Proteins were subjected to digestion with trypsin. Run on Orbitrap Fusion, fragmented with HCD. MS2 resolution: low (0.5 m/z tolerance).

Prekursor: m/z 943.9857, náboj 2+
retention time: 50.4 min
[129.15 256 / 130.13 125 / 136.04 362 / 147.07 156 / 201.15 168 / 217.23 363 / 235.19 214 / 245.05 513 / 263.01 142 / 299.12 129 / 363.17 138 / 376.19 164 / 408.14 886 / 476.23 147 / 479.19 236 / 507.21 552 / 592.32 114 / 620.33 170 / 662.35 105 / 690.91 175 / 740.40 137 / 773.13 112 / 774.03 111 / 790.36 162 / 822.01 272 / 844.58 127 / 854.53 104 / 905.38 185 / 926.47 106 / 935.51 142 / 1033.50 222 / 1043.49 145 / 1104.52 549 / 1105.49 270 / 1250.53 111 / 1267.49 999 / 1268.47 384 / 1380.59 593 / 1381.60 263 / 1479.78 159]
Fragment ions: y1 (147.07); y4 (476.23); y6 (662.35); y7 (790.36); y8 (905.38); y9 (1033.50); y10 (1104.52); y11 (1267.49); y12 (1380.59); y12^2 (690.91); y13 (1479.78); y13^2 (740.40); y14^2 (822.01); b2 (245.05); b3 (408.14); b4 (507.21); b5 (620.33); b7 (854.53); y11-17 (1250.53); a2 (217.23); a4 (479.19); a5 (592.32); imm Y (136.04); y10 M+1 (1105.49); y11 M+1 (1268.47); y12 M+1 (1381.60)
Matches:
  MLYVIYAQDKADSLEK - confident, 99%
Modified residues: none | Monoisotopic mass: 1885.9496 Da | Intensity explained: 80% | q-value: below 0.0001